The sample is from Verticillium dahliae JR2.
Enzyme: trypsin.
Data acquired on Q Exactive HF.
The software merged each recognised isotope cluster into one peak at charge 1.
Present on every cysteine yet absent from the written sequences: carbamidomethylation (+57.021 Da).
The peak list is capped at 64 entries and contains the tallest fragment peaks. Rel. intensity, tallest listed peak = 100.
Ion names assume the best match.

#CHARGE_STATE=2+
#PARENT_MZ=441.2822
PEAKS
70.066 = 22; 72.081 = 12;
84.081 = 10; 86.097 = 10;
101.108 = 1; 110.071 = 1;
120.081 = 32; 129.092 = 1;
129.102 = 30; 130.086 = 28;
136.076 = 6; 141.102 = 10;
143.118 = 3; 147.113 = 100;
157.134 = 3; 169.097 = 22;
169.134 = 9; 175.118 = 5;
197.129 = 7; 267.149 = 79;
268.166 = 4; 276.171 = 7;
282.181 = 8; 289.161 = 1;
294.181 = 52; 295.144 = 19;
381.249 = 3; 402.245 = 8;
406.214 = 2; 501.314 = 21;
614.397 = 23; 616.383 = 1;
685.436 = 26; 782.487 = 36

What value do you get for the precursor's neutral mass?
880.550 Da, calculated as (m/z − 1.00728) × 2.

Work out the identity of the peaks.
175.118	y(1)
289.161	y(2)
402.245	y(3)
501.314	y(4)
614.397	y(5)
685.436	y(6)
782.487	y(7)
197.129	b(2)
268.166	b(3)
381.249	b(4)
169.134	a(2)
282.181	int PAI
70.066	imm(P)
72.081	imm(V)
86.097	imm(L/I)

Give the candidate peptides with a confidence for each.
VPAIVLNR
Confidence in the match: near certain, 99%

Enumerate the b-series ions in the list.
b2, b3 and b4.

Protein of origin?
Acyl-CoA dehydrogenase family member 11 (BJF96_g6039, A0AA44WFR8), residues 5 to 12; it is shared, with other genes numbering 1.

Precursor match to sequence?
Theory gives m/z 441.2820; the error is then +0.5 ppm.